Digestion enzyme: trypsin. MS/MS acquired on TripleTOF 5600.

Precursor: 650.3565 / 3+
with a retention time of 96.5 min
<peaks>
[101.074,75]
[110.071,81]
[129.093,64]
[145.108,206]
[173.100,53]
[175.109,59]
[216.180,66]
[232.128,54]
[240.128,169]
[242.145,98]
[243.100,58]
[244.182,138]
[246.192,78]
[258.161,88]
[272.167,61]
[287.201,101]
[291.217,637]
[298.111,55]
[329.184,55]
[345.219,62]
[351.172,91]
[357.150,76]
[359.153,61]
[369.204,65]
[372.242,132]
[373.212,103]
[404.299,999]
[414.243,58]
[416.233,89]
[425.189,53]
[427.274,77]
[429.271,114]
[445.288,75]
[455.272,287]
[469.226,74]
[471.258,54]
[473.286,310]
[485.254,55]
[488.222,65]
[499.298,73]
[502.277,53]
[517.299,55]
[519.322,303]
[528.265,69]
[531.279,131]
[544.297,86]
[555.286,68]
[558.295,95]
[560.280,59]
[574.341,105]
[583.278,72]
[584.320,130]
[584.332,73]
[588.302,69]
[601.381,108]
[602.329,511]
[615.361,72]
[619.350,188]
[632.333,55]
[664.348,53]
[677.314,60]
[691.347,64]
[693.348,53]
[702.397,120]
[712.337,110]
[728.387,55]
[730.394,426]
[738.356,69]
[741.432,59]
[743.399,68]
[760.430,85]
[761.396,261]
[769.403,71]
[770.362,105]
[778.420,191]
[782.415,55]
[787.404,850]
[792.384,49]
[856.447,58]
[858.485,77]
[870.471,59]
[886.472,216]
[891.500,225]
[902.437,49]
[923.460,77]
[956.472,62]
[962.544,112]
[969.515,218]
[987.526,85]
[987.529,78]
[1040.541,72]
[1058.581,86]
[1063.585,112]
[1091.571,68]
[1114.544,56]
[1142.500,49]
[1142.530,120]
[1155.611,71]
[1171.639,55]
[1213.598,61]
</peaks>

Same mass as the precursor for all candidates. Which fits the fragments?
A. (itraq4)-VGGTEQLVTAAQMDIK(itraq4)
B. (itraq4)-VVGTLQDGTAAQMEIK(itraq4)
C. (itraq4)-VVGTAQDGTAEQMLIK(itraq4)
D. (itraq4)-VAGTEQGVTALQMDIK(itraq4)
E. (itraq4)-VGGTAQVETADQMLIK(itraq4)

Select D ((itraq4)-VAGTEQGVTALQMDIK(itraq4)). In terms of matched b and y ions, the counts are 7 for A, 3 for B, 3 for C, 16 for D and 8 for E.

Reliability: confident, 99%
Explained peaks:
m/z 145.108: intact tag
m/z 216.180: a(1)
m/z 244.182: b(1)
m/z 291.217: y(1)
m/z 329.184: internal GVTA
m/z 359.153: internal TEQ
m/z 372.242: b(3)
m/z 404.299: y(2)
m/z 445.288: a(4)
m/z 455.272: b(4)-H2O
m/z 473.286: b(4)
m/z 519.322: y(3)
m/z 584.320: b(5)-H2O
m/z 602.329: b(5)
m/z 730.394: b(6)
m/z 761.396: y(5)-NH3
m/z 769.403: b(7)-H2O
m/z 778.420: y(5)
m/z 787.404: b(7)
m/z 858.485: a(8)
m/z 886.472: b(8)
m/z 891.500: y(6)
m/z 962.544: y(7)
m/z 969.515: b(9)-H2O
m/z 987.526: b(9)
m/z 1040.541: b(10)-H2O
m/z 1063.585: y(8)
m/z 1171.639: b(11)